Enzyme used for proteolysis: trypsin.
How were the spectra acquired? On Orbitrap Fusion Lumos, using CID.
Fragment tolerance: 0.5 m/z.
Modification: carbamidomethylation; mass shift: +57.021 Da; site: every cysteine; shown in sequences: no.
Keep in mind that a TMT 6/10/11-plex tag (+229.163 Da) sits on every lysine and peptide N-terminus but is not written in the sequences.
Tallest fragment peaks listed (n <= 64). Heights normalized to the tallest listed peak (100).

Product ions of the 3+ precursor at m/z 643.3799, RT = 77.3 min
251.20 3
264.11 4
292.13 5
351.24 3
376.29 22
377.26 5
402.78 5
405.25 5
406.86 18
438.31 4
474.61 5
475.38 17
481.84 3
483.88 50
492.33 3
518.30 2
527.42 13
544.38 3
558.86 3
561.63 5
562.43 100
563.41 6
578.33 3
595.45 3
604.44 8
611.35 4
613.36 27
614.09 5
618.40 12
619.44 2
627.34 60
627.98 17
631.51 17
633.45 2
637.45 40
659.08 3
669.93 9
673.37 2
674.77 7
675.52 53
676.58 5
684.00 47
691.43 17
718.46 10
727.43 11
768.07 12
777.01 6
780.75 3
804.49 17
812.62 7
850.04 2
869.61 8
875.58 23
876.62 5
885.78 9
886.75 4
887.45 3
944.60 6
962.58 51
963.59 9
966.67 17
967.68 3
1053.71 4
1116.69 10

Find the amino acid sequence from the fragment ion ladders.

Precursor (3+) at m/z 643.3799: neutral mass 1927.118 Da.

The y series is read from the C-terminus and starts from water plus a proton (19.018):
y1 376.29: +357.27 = K(+229.16)
y2 475.38: +99.09 = V
y3 562.43: +87.05 = S
y4 675.52: +113.09 = L/I
y5 812.62: +137.10 = H
y6 869.61: +56.99 = G
y7 966.67: +97.06 = P
y8 1053.71: +87.04 = S
The whole peptide (MH+) lies 874.42 above the last y ion, matching an unresolved gap

b ladder, read from the N-terminal end, beginning with a proton (1.007):
b(n) 578.33: +577.32 = an unresolved gap
b(n) 691.43: +113.10 = L/I
b(n) 804.49: +113.06 = L/I
b(n) 875.58: +71.09 = A
b(n) 962.58: +87.00 = S
b(n) 1116.69: +154.11 = a gap that may be G + P (this step gives no order)

The steps fix {577.32}LLASPGHLSVK, where a mass stands for residues that they leave open. I and L are not distinguished.

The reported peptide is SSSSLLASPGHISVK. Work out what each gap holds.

577.32 Da is [TMT6plex]-SSSS, whose residues add up to 577.291.
Its calculated mass is 1927.114 Da, and the precursor gives 1927.118.

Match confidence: very high
Peak identities:
  376.29 y(1)
  377.26 y(1) isotope
  406.86 y(5)++
  438.31 b(7)++
  475.38 y(2)
  481.84 b(8)++
  483.88 y(7)++
  527.42 y(8)++
  544.38 y(3)-H2O
  558.86 b(10)++
  562.43 y(3)
  563.41 y(3) isotope
  578.33 b(4)
  618.40 b(11)-H2O++
  627.34 b(11)++
  637.45 prec-H2O+++
  673.37 b(5)-H2O
  675.52 y(4)
  676.58 y(4) isotope
  684.00 b(12)++
  691.43 b(5)
  718.46 b(13)-H2O++
  727.43 b(13)++
  768.07 b(14)-H2O++
  777.01 b(14)++
  804.49 b(6)
  812.62 y(5)
  869.61 y(6)
  875.58 b(7)
  876.62 b(7) isotope
  944.60 b(8)-H2O
  962.58 b(8)
  963.59 b(8) isotope
  966.67 y(7)
  967.68 y(7) isotope
  1053.71 y(8)
  1116.69 b(10)